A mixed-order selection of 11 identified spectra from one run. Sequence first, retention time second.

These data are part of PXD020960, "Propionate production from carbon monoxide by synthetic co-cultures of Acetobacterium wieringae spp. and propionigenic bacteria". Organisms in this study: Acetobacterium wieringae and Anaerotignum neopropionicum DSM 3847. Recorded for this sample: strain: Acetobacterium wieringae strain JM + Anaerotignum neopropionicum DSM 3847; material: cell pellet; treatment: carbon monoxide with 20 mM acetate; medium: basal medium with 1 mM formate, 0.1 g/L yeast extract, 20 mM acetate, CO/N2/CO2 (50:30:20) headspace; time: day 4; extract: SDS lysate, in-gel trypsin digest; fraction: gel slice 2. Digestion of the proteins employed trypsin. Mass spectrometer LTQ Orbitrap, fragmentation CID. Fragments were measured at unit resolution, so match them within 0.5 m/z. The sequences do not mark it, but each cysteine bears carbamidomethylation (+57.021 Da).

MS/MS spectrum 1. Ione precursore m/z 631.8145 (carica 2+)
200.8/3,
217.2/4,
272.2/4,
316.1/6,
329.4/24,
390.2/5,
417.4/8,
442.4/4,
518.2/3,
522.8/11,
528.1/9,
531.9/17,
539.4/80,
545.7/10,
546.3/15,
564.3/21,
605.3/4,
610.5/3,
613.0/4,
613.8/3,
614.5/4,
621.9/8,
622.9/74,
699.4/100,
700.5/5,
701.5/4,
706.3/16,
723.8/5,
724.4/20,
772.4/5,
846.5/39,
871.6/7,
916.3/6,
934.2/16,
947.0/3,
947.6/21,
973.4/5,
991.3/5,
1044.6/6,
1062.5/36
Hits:
1) SLDTFCPLGPR (99%)
Annotated peaks: {"y2": 272.2, "b3": 316.1, "y3": 329.4, "b4": 417.4, "y4": 442.4, "y9-H2O²⁺": 522.8, "y9²⁺": 531.9, "y5": 539.4, "b5-H2O": 546.3, "b5": 564.3, "prec-H2O²⁺": 622.9, "y6": 699.4, "y6+i": 700.5, "b6-H2O": 706.3, "b6": 724.4, "y7": 846.5, "b8": 934.2, "y8": 947.6, "b9-H2O": 973.4, "b9": 991.3, "y9-H2O": 1044.6, "y9": 1062.5}
Retention time: 29.9 min

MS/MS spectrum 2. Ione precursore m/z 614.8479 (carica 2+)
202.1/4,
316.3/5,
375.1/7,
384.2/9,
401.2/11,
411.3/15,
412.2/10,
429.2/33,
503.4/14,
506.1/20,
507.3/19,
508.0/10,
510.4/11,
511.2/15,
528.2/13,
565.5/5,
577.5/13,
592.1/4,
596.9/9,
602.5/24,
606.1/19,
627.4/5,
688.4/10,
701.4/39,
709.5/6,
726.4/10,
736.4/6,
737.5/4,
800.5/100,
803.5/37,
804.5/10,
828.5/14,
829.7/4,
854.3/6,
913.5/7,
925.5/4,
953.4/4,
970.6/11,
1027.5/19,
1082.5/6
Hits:
1) NSGGIVVVQVEK (99%)
Annotated peaks: {"b2": 202.1, "b4": 316.3, "y3": 375.1, "a5": 401.2, "b5-H2O": 411.3, "b5": 429.2, "y4": 503.4, "b6-NH3": 511.2, "b6": 528.2, "y5": 602.5, "prec-H2O²⁺": 606.1, "b7": 627.4, "y6": 701.4, "b8-NH3": 709.5, "b8": 726.4, "y7": 800.5, "y8": 913.5, "a10": 925.5, "y9": 970.6, "y10": 1027.5, "b11": 1082.5}
Retention time: 20.8 min

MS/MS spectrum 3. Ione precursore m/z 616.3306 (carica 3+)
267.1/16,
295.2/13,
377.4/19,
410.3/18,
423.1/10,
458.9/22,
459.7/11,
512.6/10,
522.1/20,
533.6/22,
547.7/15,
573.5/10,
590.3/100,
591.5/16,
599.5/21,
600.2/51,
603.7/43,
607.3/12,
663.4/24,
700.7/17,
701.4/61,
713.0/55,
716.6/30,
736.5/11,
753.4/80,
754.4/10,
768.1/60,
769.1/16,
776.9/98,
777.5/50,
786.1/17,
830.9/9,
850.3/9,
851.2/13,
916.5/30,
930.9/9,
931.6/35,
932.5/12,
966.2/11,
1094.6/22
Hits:
1) FFQVKPAIYYGEGSLK (99%)
Annotated peaks: {"a2 or y5²⁺": 267.1, "b2": 295.2, "y7²⁺": 377.4, "y8²⁺": 458.9, "b9²⁺": 547.7, "y6": 590.3, "y6+i": 591.5, "y11²⁺": 599.5, "y12²⁺": 663.4, "y13²⁺": 713.0, "y7": 753.4, "y7+i": 754.4, "y14²⁺": 776.9, "b15²⁺": 851.2, "y8": 916.5, "b8": 931.6, "b8+i": 932.5, "b9": 1094.6}
Retention time: 31.9 min

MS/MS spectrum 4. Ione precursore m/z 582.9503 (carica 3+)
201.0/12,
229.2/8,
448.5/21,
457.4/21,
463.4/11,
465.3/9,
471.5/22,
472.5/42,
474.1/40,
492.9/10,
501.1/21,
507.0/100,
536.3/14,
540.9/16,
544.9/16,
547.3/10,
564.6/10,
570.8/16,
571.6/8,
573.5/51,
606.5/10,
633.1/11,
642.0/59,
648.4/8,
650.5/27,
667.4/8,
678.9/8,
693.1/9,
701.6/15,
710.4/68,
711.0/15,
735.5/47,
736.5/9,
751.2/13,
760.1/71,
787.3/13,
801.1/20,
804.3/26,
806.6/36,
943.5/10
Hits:
1) DIVHAMHHASAEGPFK (99%)
Annotated peaks: {"b2": 229.2, "y4": 448.5, "b4": 465.3, "b8²⁺": 471.5, "y9²⁺": 472.5, "y13³⁺": 474.1, "b9²⁺": 507.0, "b5": 536.3, "y10²⁺": 540.9, "y15³⁺": 544.9, "y11²⁺": 606.5, "y12²⁺": 642.0, "y6": 648.4, "b12²⁺": 650.5, "b6": 667.4, "b13²⁺": 678.9, "y13-H2O²⁺": 701.6, "y13²⁺": 710.4, "y7": 735.5, "y7+i": 736.5, "y14²⁺": 760.1, "b15²⁺": 801.1, "b7": 804.3, "y8": 806.6, "y9": 943.5}
Retention time: 20.5 min

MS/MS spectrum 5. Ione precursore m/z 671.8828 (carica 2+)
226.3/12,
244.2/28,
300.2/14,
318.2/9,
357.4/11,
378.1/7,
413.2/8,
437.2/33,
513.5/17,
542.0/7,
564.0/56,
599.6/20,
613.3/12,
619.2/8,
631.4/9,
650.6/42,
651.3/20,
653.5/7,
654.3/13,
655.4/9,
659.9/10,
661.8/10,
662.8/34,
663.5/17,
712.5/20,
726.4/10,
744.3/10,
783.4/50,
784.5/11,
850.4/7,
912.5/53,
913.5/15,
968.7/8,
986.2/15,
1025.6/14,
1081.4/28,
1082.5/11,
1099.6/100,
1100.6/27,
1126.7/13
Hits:
1) SETLEAINKLPK (99%)
Annotated peaks: {"y2": 244.2, "b3-H2O": 300.2, "b3": 318.2, "y3": 357.4, "b4-H2O": 413.2, "y9²⁺": 513.5, "b5-H2O": 542.0, "y10²⁺": 564.0, "y5": 599.6, "b6-H2O": 613.3, "y11-H2O²⁺": 619.2, "b6": 631.4, "prec-H2O²⁺": 662.8, "y6": 712.5, "b7-H2O": 726.4, "b7": 744.3, "y7": 783.4, "y7+i": 784.5, "y8": 912.5, "y8+i": 913.5, "y9": 1025.6, "b10": 1099.6, "b10+i": 1100.6, "y10": 1126.7}
Retention time: 22.6 min

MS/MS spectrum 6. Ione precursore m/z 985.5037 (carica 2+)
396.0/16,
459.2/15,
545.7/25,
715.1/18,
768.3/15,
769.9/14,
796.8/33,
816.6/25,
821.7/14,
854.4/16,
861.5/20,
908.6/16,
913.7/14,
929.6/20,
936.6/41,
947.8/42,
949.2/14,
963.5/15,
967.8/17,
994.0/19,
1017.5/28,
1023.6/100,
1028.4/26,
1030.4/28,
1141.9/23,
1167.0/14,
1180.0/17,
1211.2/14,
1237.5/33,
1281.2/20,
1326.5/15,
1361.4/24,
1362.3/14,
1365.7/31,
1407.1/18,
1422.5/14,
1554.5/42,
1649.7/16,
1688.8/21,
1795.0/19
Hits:
1) TFADLGQTISDYLELGAR (99%)
Annotated peaks: {"b8-H2O": 816.6, "y7": 821.7, "y16²⁺": 861.5, "b9-H2O": 929.6, "y8": 936.6, "b9": 947.8, "b10-NH3": 1017.5, "y9": 1023.6, "y11": 1237.5, "y12": 1365.7, "b15-H2O": 1649.7}
Retention time: 55.7 min

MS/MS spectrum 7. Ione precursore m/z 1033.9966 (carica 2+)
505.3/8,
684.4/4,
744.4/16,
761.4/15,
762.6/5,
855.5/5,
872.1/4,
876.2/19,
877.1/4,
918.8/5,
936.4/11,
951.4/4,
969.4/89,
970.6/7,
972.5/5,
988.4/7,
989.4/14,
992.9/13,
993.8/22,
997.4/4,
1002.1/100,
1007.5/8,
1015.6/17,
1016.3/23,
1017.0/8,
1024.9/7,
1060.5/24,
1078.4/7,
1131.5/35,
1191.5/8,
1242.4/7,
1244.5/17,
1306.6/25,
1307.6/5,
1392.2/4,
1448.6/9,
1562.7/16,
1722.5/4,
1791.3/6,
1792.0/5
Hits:
1) M[Oxidation]KNDNGFIAALDQSGGSTPK (99%)
Annotated peaks: {"b4": 505.3, "y8-NH3": 744.4, "y8": 761.4, "y9": 876.2, "y9+i": 877.1, "b8": 936.4, "y19-H2O²⁺": 951.4, "y10-NH3": 972.5, "y10 or b9-H2O": 989.4, "b9": 1007.5, "prec-H2O²⁺": 1024.9, "y11": 1060.5, "b10": 1078.4, "y12": 1131.5, "b11": 1191.5, "y13": 1244.5, "b12": 1306.6, "b12+i": 1307.6, "y15": 1448.6, "y16": 1562.7, "b17": 1722.5, "y18": 1792.0}
Retention time: 27.0 min

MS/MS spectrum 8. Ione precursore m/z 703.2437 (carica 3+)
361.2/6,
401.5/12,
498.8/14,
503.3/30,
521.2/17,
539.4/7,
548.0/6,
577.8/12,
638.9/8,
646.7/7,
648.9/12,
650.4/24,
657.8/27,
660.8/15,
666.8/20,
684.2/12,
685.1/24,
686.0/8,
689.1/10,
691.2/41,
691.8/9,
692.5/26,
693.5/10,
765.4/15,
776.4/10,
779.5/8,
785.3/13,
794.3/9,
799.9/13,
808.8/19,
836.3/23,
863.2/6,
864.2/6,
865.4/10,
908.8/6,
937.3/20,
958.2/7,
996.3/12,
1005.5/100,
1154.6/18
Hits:
1) SEDCSQSCGTCGEECADR (99%)
Annotated peaks: {"y3": 361.2, "y8²⁺": 498.8, "y4-H2O": 503.3, "y4": 521.2, "b10-H2O²⁺": 548.0, "y10²⁺": 577.8, "y11-H2O²⁺": 648.9, "y5": 650.4, "y11²⁺": 657.8, "b6-H2O": 689.1, "y12-H2O²⁺": 692.5, "y13²⁺": 765.4, "b7-H2O": 776.4, "y6": 779.5, "b14-H2O²⁺": 785.3, "b7 or b14²⁺": 794.3, "y14-H2O²⁺": 799.9, "y14²⁺": 808.8, "y7": 836.3, "b15-H2O²⁺": 865.4, "b8-NH3 or y16-H2O²⁺": 937.3, "b17-H2O²⁺": 958.2, "y8": 996.3, "y10": 1154.6}
Retention time: 8.8 min

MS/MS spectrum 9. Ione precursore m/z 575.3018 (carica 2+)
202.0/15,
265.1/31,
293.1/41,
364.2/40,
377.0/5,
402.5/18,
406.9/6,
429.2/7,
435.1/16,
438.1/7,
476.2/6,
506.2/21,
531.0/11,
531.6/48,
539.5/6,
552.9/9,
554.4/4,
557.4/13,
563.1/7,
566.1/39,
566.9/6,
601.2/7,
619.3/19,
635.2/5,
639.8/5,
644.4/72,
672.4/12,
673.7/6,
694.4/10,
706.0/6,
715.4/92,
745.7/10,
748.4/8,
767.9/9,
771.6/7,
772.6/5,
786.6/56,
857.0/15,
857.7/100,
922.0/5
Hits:
1) YEAAALENIR (99%)
Annotated peaks: {"a2": 265.1, "b2": 293.1, "b3": 364.2, "y3": 402.5, "y8²⁺": 429.2, "b4": 435.1, "b5": 506.2, "y4": 531.6, "prec-H2O²⁺": 566.1, "b6-H2O": 601.2, "b6": 619.3, "y5": 644.4, "y6": 715.4, "b7": 748.4, "y7": 786.6, "y8": 857.7}
Retention time: 22.8 min

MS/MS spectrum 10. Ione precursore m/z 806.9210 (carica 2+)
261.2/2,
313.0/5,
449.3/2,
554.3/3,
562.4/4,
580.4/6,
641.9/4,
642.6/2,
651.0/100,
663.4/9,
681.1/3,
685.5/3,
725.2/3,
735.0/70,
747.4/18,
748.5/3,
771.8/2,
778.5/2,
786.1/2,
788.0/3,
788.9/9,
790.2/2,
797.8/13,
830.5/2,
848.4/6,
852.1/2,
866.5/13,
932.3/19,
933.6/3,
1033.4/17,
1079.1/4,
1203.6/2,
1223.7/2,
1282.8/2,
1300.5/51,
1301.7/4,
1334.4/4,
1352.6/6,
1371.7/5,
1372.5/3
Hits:
1) GSPAPGLTGQPFLENK (99%)
Annotated peaks: {"y2": 261.2, "b4": 313.0, "b6-H2O": 449.3, "b7-H2O": 562.4, "b7": 580.4, "y12²⁺": 651.0, "b8-H2O": 663.4, "y14²⁺": 735.0, "y6": 747.4, "y6+i": 748.5, "y15²⁺": 778.5, "prec-H2O²⁺": 797.8, "b10-H2O": 848.4, "b10": 866.5, "y8": 932.3, "y9": 1033.4, "y11": 1203.6, "b13": 1223.7, "y12": 1300.5, "b14": 1352.6, "y13": 1371.7}
Retention time: 28.2 min

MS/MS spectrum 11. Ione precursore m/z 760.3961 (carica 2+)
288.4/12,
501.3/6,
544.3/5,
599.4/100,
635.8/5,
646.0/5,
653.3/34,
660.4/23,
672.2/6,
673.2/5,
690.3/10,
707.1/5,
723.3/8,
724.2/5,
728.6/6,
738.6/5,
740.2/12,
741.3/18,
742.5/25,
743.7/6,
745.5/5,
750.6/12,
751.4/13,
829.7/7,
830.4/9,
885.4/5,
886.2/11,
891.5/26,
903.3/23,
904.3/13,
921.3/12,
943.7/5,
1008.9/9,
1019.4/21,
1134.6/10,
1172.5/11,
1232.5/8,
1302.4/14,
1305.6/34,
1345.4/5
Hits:
1) TIGNDQEYPTIIR (99%)
Annotated peaks: {"y2": 288.4, "y5": 599.4, "y11²⁺": 653.3, "b7-H2O": 740.2, "b7-NH3": 741.3, "y6-NH3": 745.5, "prec-H2O²⁺": 751.4, "y7": 891.5, "b8-H2O": 903.3, "b8-H2O+i": 904.3, "b8": 921.3, "y8": 1019.4, "y9": 1134.6, "b11": 1232.5, "y11": 1305.6}
Retention time: 26.1 min